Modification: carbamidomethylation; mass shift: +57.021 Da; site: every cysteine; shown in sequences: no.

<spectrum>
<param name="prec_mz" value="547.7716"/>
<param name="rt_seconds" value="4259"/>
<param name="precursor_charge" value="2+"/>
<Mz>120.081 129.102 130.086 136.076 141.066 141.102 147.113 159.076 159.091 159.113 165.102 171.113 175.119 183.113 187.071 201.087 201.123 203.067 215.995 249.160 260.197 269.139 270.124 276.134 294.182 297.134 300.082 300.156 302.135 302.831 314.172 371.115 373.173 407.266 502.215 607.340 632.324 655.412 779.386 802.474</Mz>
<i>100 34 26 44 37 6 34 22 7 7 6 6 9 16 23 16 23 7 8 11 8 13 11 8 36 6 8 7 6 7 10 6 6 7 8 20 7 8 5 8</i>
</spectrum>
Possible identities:
* ADDSVAEIFK (prob. 99%)
Mods: none
Elemental formula: C48H75N11O18
Intensity explained: 58%
Bond coverage: 5 of 9
Taxon: Proteus mirabilis
Measured neutral mass: 1093.529 Da
Stretches of unproven order: A1-D2, D3-V5, A6-E7
Peak identities: {"y_1": 147.113, "y_2": 294.182, "y_3": 407.266, "y_5": 607.340, "b_2": 187.071, "y_1-18": 129.102, "y_1-17": 130.086, "b_4-18": 371.115, "a_2": 159.076, "internal-VA": 171.113, "internal-AE": 201.087, "internal-DS": 203.067, "internal-VAE": 300.156, "internal-DSV": 302.135, "internal-AEI": 314.172, "internal-DSVA": 373.173, "imm. F": 120.081}

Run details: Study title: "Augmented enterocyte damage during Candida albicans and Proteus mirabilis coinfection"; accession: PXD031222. Species listed for the study: Candida albicans and Proteus mirabilis HI4320. The sample: strain: HI4320; medium: KBM cell culture medium; treatment: none (unconditioned medium); time: 5 h. Proteins were digested with trypsin. Instrument | Q Exactive HF.